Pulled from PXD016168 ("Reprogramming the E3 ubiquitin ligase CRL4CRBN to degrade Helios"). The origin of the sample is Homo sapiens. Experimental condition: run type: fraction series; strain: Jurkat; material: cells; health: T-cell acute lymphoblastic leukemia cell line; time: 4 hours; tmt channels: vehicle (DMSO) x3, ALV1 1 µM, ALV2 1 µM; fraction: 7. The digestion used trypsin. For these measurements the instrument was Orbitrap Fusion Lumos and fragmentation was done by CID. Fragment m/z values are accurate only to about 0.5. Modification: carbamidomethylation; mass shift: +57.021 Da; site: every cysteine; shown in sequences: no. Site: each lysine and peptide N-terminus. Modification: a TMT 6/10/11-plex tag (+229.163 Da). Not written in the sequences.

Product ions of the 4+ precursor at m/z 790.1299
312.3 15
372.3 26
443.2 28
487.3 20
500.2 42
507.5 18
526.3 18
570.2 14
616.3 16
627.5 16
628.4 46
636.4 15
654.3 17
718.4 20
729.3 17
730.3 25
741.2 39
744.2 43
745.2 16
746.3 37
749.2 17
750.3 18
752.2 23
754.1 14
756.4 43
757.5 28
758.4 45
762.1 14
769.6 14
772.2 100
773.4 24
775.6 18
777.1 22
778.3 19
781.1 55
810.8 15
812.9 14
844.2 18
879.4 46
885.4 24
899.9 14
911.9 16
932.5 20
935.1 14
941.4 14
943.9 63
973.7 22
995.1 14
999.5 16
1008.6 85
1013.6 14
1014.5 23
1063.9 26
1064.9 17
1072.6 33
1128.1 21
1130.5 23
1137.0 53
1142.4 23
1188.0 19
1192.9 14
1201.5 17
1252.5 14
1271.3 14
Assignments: 1008.6 y_14++ or b_13++; 943.9 y_13++ or b_12++; 1137.0 y_16++; 879.4 y_12++ or b_11++; 628.4 b_4; 758.4 y_16+++; 756.4 b_5; 500.2 b_3; 1072.6 y_15++; 372.3 b_2; 885.4 b_6; 1130.5 b_15++; 1014.5 b_7; 1142.4 y_9; 1128.1 y_16-H2O++; 1188.0 b_16++; 526.3 y_4; 654.3 y_5; 1201.5 y_17++; 999.5 b_13-H2O++ or y_14-H2O++; 312.3 y_2; 935.1 b_12-H2O++ or y_13-H2O++; 1252.5 b_17++; 1013.6 y_8
Peptide candidates: {"AAQQQEEQEEKEEEDDEQTLHR": "confident"}
PTMs: only the fixed ones; Error: +1.8 ppm; Bonds covered: 13 of 21; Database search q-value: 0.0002; Protein: Immunoglobulin-binding protein 1 (IGBP1, P78318); Location: 296-317; Neutral mass: 3156.490 Da; Residues whose order the peaks leave open: A1-A2, Q8-E13, T19-L20, H21-R22